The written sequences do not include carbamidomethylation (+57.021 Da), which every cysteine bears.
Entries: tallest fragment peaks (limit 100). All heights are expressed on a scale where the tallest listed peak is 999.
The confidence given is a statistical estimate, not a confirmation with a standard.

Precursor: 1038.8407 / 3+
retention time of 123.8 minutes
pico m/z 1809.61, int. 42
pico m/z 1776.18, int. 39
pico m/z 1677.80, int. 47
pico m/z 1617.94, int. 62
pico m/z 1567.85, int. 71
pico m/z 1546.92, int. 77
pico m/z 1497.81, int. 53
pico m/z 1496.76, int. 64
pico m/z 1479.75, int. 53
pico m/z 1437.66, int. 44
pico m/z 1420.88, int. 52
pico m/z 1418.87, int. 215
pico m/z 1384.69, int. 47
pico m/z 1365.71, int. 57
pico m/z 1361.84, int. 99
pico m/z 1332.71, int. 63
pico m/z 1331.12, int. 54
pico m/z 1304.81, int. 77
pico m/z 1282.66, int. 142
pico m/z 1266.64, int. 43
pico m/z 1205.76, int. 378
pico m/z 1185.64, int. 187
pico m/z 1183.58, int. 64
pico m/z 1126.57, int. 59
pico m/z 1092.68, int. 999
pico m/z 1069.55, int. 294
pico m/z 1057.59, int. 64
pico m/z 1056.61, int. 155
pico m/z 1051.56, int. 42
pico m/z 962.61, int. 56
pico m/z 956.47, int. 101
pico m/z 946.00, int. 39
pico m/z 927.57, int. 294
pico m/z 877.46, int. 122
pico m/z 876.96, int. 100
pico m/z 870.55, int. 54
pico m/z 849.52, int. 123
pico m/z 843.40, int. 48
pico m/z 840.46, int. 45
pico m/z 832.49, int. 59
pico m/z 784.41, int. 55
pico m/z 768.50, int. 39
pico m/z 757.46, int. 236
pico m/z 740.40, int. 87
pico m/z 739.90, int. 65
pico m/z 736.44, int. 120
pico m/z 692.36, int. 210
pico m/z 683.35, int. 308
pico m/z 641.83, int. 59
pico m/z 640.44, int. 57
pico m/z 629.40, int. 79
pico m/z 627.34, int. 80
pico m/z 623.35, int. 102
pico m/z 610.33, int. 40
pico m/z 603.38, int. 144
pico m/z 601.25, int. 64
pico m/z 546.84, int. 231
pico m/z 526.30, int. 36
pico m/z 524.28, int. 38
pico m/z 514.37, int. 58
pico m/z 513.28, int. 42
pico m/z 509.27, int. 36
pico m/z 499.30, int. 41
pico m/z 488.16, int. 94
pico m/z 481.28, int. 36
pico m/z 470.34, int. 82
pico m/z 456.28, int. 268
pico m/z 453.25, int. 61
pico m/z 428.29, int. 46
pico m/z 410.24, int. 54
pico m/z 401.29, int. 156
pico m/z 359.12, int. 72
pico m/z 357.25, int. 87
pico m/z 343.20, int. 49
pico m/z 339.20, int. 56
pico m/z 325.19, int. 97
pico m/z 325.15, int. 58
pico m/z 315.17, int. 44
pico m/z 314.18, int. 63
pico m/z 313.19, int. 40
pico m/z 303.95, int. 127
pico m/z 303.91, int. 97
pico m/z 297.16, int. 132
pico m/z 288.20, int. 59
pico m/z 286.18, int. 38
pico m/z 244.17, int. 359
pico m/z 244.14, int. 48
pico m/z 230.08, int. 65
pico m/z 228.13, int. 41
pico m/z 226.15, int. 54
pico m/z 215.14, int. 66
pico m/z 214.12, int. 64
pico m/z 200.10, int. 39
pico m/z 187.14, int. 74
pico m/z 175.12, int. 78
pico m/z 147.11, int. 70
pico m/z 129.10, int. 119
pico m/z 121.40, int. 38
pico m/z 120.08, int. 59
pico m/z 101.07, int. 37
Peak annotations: imm. Q (101.07); imm. F (120.08); y1 (175.12); y2 (288.20); b3-H2O (339.20); y3 (401.29); b4 (456.28); y4 (514.37); y5 (629.40); y6 (757.46); y7 (870.55); y8 (927.57); y9 (1056.61); y10 (1185.64); y11 (1332.71); b13 (1437.66)
Candidate sequences: {"DKIVPFYSGGNCVTDEFEEGIQDIILR": "98%"}
Mods: only the fixed ones; Chemical formula: C138H212N34O46S; Error: -0.4 ppm; Cleavages seen: 13 of 26; Protein: BAG family molecular chaperone regulator 5 (Bag5, Q8CI32); Taxon: Mus musculus; Order taken from the database: D1-V4, P5-V13, T14-E16
Likely co-fragmented peptide: NDEELNKLLGGVTIAQGGVLPNIQAVLLPK, 3+, precursor 1038.59. Ions: y1 (147.11); b2 (230.08); y2 (244.17); y3 (357.25); b3 (359.12); y4 (470.34); b4 (488.16); b5 (601.25); y6 (640.44); y7 (768.50); b8 (956.47); b9 (1069.55); y10 (1092.68); y11 (1205.76); b12 (1282.66); y14 (1418.87)

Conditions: Organism: Mus musculus. Recorded for this sample: genotype: wild type; health: healthy. The digesting enzyme was trypsin. Mass spectrometer: Q Exactive HF-X. Fragmentation method: HCD.